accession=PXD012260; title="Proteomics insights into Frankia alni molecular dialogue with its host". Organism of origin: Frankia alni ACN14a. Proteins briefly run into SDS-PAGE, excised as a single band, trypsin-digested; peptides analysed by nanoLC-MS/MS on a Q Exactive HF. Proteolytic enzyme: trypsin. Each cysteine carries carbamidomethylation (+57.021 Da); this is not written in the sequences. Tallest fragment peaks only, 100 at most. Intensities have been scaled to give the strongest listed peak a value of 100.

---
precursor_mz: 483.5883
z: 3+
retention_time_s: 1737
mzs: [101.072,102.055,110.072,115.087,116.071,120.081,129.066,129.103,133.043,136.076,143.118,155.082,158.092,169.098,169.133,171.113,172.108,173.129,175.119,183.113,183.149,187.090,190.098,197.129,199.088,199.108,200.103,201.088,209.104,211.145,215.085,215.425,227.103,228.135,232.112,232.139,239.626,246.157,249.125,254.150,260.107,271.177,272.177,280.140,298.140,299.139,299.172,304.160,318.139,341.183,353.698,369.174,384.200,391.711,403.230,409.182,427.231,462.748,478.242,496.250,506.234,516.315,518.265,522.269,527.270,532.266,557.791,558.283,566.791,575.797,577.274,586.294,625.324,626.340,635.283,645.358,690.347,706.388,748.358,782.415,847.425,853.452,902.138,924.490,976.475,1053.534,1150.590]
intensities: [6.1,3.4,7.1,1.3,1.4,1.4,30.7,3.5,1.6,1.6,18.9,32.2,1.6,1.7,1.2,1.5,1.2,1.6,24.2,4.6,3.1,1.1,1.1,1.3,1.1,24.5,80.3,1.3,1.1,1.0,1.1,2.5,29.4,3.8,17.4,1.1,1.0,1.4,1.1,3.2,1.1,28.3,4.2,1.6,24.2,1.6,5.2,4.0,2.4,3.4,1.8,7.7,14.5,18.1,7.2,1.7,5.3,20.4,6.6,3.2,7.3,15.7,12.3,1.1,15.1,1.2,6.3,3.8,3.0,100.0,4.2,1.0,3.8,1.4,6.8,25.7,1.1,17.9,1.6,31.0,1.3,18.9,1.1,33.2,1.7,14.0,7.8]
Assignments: 575.80 = y10(2+), 200.10 = b3, 924.49 = y8, 782.42 = y6, 129.07 = b2, 227.10 = PE internal, 271.18 = a4, 645.36 = y5, 199.11 = PE-CO internal, 298.14 = PEA internal, 175.12 = y1, 462.75 = y8(2+), 143.12 = AV-CO internal, 853.45 = y7, 391.71 = y6(2+), 516.32 = y4, 527.27 = y9(2+), 1053.53 = y9, 518.27 = y9-H2O(2+), 1150.59 = y10, 369.17 = PEAA internal, 506.23 = PEAAH internal, 403.23 = y3, 110.07 = imm. H, 635.28 = PEAAHE internal, 101.07 = a2, 427.23 = y7(2+), 299.17 = b4, 304.16 = y2, 228.14 = GAV internal, 102.06 = imm. E, 566.79 = y10-H2O(2+), 409.18 = EAAH internal, 280.14 = AAH internal, 158.09 = y1-NH3, 171.11 = AV internal, 197.13 = VP internal, 201.09 = EA internal, 169.13 = VP-CO internal, 172.11 = a3, 209.10 = AH internal
Leading candidate: AGAVPEAAHEIVER (99%)
Precursor mass error: +0.8 ppm; Bonds covered: 12 of 13; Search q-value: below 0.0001; From protein: Peptidase (FRAAL6598, Q0RBG5); Residues: 21-34; Species: Frankia alni